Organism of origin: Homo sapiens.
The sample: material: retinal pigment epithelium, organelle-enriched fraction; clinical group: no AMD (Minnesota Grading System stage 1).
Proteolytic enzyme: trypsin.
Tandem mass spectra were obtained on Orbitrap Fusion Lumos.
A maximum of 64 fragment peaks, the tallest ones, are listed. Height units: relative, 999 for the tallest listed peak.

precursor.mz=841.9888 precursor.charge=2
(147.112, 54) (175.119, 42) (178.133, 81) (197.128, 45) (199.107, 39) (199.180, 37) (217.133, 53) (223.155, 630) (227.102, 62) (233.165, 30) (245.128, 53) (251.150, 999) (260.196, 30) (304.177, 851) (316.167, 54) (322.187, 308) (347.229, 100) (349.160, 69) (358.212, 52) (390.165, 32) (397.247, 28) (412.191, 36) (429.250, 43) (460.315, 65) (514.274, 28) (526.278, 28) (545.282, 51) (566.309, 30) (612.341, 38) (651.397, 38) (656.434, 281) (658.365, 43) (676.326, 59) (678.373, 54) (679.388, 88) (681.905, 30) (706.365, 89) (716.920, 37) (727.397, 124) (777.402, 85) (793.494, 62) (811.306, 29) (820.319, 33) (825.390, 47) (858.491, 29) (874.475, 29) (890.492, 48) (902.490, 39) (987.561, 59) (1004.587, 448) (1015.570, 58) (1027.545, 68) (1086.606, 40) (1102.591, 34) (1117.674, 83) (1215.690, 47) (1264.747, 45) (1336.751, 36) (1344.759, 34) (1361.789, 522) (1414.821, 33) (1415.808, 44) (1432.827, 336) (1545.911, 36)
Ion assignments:
- 147.112: y1 +K
- 260.196: y2 +L
- 347.229: y3 +S
- 460.315: y4 +I
- 656.434: y6 +PV
- 793.494: y7 +H
- 397.247: y7²⁺
- 1004.587: y9 +PN
- 1117.674: y10 +L
- 1264.747: y11 +F
- 1361.789: y12 +P
- 1432.827: y13 +A
- 716.920: y13²⁺
- 1545.911: y14 +L
- 251.150: b2 +HL
- 322.187: b3 +A
- 566.309: b5 +PF
- 679.388: b6 +L
- 890.492: b8 +PN
- 1027.545: b9 +H
- 514.274: b9²⁺
- 612.341: b11²⁺ +PV
- 1336.751: b12 +I
- 987.561: y9-NH3
- 1344.759: y12-NH3
- 1414.821: y13-H2O
- 1415.808: y13-NH3
- 304.177: b3-H2O
- 223.155: a2
- 651.397: a6
- 197.128: internal PV
- 217.133: internal PF-CO
- 245.128: internal PF
- 316.167: internal APF
- 349.160: internal PNH
- 358.212: internal PFL
- 429.250: internal LAPF
- 545.282: internal PNHPV
- 658.365: internal PNHPVI
- 706.365: internal PFLPNH
Candidate peptides:
#1 HLAPFLPNHPVISLK, probability 0.99
Modified residues: none | Cleavages seen: 12 of 14 | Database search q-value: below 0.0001 | From protein: Glycine dehydrogenase (decarboxylating), mitochondrial (GLDC, P23378) | Organism: Homo sapiens | Order not fixed by the main ion series: P7-N8, P10-V11